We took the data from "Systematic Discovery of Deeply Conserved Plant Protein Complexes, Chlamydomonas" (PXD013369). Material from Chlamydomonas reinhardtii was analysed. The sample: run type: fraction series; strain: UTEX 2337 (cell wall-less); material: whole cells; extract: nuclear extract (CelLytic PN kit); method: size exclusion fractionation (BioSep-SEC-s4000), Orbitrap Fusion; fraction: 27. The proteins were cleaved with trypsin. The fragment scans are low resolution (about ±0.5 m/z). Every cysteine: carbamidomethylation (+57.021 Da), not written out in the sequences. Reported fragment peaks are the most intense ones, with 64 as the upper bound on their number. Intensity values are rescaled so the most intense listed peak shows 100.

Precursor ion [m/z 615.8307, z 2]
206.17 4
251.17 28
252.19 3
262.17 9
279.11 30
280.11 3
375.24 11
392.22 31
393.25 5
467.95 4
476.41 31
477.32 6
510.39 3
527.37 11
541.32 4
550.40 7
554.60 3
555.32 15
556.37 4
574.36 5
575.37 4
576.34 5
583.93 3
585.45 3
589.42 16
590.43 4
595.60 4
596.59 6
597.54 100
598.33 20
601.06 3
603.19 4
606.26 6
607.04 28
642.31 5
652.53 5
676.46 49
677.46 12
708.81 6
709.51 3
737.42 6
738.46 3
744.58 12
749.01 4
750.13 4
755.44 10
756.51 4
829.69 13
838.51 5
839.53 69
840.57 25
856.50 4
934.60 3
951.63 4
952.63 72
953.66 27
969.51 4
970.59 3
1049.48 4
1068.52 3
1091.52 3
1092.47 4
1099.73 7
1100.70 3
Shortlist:
* MFLYSLTLSR - 99%
Modified residues: none
Intensity explained: 69%
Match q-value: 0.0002
Protein: Splicing factor 3B subunit 3 (CHLRE_08g372800v5, A0A2K3DHC5)
Protein positions: 1-10
Interpreted peaks: y2 = 262.17 | y3 = 375.24 | y4 = 476.41 | y5 = 589.42 | y6 = 676.46 | y7 = 839.53 | y8 = 952.63 | y9 = 1099.73 | y9^2 = 550.40 | b2 = 279.11 | b3 = 392.22 | b4 = 555.32 | b5 = 642.31 | b6 = 755.44 | b7 = 856.50 | b8 = 969.51 | y8-H2O = 934.60 | b6-H2O = 737.42 | b7-H2O = 838.51 | b8-H2O = 951.63 | a2 = 251.17 | a4 = 527.37 | parent-H2O^2 = 607.04 | b3+i = 393.25 | y4+i = 477.32 | b4+i = 556.37 | y5+i = 590.43 | y6+i = 677.46 | b6-H2O+i = 738.46 | b6+i = 756.51 | y7+i = 840.57 | y8+i = 953.66 | b8+i = 970.59 | y9+i = 1100.70